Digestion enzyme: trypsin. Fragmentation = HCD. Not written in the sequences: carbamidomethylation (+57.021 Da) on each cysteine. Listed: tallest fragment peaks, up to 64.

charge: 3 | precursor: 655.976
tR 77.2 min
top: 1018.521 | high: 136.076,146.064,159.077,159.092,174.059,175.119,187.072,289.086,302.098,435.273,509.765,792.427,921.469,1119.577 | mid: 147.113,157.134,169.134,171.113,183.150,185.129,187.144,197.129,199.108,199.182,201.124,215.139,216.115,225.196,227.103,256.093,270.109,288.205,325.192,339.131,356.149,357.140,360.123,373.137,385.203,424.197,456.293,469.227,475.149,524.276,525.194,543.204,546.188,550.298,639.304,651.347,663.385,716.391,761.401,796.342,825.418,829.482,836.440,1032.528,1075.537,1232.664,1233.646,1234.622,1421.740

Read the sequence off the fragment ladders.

For the precursor at m/z 655.976 in charge state 3+, the neutral mass is 1964.906 Da.

Start at 19.018 (water plus a proton) and follow the y series from the C-terminus:
y1 175.119: +156.101 = R
y2 288.205: +113.086 = L/I
y3 435.273: +147.068 = F
y4 550.298: +115.025 = D
y5 663.385: +113.087 = L/I
y6 792.427: +129.042 = E
y7 921.469: +129.042 = E
y8 1018.521: +97.052 = P
y9 1119.577: +101.056 = T
y10 1232.664: +113.087 = L/I
How far from the last y ion to MH+? 733.25 = a stretch of undetermined residues

Series: b; read from: N-terminus; start: a proton (1.007):
b1 174.059: +173.052 = M with the terminal +42.01
b2 289.086: +115.027 = D
b3 360.123: +71.037 = A
b4 475.149: +115.026 = D
b5 546.188: +71.039 = A

The complement of y 1232.664 lies 188.07 from b 546.188: a gap (could be G + M, or S + T, in either order)

From these steps alone: (+42.01)-MDADA[gap 188.07]LTPEELDFLR. I and L are not distinguished.

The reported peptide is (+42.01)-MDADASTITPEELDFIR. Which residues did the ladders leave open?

188.07: ST, 188.080 by calculation
Total: 1964.904 Da calculated, 1964.906 Da from the precursor.

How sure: 99%
Peak annotations: 175.119 is y1; 288.205 is y2; 435.273 is y3; 550.298 is y4; 663.385 is y5; 792.427 is y6; 921.469 is y7; 1018.521 is y8; 509.765 is y8++; 1119.577 is y9; 1232.664 is y10; 174.059 is b1; 289.086 is b2; 360.123 is b3; 475.149 is b4; 546.188 is b5; 146.064 is a1; 159.077 is int. AS; 171.113 is int. TP-CO; 187.072 is int. DA; 187.144 is int. TI-CO; 197.129 is int. TI-H2O; 199.108 is int. TP; 215.139 is int. TI; 227.103 is int. PE; 302.098 is int. DAD; 356.149 is int. PEE; 373.137 is int. DADA; 469.227 is int. PEEL